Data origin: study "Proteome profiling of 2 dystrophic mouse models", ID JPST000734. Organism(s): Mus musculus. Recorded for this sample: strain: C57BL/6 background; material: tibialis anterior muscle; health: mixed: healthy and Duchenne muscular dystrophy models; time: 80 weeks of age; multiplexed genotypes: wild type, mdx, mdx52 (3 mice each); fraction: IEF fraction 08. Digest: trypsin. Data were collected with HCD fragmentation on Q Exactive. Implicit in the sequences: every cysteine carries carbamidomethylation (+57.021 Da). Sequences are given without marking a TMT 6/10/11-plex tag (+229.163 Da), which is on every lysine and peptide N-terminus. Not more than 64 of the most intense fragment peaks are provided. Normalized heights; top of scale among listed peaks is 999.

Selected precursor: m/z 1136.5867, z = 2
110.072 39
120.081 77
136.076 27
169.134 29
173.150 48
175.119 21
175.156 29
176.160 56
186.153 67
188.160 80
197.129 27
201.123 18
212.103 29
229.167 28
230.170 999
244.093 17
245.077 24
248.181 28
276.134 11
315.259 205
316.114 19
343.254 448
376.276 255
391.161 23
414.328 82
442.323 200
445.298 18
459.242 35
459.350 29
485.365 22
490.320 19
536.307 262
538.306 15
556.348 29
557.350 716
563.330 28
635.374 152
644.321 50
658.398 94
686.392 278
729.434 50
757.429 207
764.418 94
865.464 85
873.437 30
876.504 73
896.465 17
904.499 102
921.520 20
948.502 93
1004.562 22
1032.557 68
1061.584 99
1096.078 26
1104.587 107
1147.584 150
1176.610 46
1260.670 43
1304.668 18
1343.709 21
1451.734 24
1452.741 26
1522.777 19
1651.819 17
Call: LVDEAFQDLM[+15.9949]TEVCK, near certain
PTMs: oxidation on M10 | Calculated monoisotopic mass: 2271.1533 Da | Precursor error: +2.5 ppm | Bonds covered: 14 of 14
Peaks accounted for:
- 120.081: imm. F
- 230.170: cleaved tag
- 244.093: internal QD
- 245.077: internal DE
- 276.134: internal FQ
- 315.259: a1+
- 316.114: internal DEA
- 343.254: b1+
- 376.276: y1+
- 391.161: internal FQD
- 414.328: a2+
- 442.323: b2+
- 536.307: y2+
- 557.350: b3+
- 635.374: y3+
- 658.398: a4+
- 686.392: b4+
- 729.434: a5+
- 757.429: b5+
- 764.418: y4+
- 865.464: y5+
- 876.504: a6+
- 904.499: b6+
- 948.502: y6-CH4SO+
- 1004.562: a7+
- 1032.557: b7+
- 1061.584: y7-CH4SO+
- 1104.587: prec-CH4SO++
- 1147.584: b8+
- 1176.610: y8-CH4SO+
- 1260.670: b9+
- 1304.668: y9-CH4SO+
- 1343.709: b10-CH4SO+
- 1451.734: y10-CH4SO+
- 1452.741: y10-CH4SO+ isotope
- 1522.777: y11-CH4SO+
- 1651.819: y12-CH4SO+